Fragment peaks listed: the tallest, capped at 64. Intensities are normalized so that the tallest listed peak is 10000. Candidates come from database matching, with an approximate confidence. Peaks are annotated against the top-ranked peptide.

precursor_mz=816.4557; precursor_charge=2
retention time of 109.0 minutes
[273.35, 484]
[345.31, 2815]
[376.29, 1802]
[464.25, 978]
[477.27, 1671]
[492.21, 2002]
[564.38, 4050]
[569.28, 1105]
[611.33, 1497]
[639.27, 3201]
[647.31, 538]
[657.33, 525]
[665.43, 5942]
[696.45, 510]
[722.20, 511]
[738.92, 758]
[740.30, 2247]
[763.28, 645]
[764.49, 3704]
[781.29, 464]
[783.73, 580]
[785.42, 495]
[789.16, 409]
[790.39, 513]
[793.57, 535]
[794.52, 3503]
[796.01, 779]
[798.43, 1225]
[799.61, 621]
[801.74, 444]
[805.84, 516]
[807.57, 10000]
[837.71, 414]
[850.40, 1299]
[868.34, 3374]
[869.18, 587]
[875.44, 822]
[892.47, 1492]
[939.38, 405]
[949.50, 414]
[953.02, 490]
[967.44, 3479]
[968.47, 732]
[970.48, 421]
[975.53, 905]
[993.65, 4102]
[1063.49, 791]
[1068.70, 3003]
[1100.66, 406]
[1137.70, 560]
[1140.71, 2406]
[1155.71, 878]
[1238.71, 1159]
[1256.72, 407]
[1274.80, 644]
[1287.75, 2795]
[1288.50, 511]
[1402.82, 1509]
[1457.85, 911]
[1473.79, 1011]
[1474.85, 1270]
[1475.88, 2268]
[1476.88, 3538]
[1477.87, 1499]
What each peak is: y1+ 376.29, y2+ 477.27, y3+ 564.38, y4+ 665.43, y5+ 764.49, y6+ 892.47, y7+ 993.65, y8+ 1140.71, y9+ 1287.75, b1+ 345.31, b2+ 492.21, b3+ 639.27, b4+ 740.30, b5+ 868.34, b6+ 967.44, b7+ 1068.70, b8+ 1155.71, b9+ 1256.72, y4-H2O+ 647.31, y6-NH3+ 875.44, y7-H2O+ 975.53, b4-H2O+ 722.20, b5-H2O+ 850.40, b6-H2O+ 949.50, b8-H2O+ 1137.70, b9-H2O+ 1238.71, a2+ 464.25, a3+ 611.33, parent-H2O++ 807.57, b5+ 13C 869.18, b6+ 13C 968.47
Likeliest peptide: (tmt)-DFFTQVTSTK(tmt)
Confidence in the match: 0.99
Theoretical neutral mass: 1630.8972 Da
Precursor mass error: -0.2 ppm

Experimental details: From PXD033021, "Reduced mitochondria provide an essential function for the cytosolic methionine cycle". Taxon: Paratrimastix pyriformis. The sample: material: cells; tmt channels: differential centrifugation subcellular fractions (LOPIT). Proteins were cut into peptides with trypsin. Data were collected with CID fragmentation on Orbitrap Fusion. The fragment scans are low resolution (about ±0.5 m/z).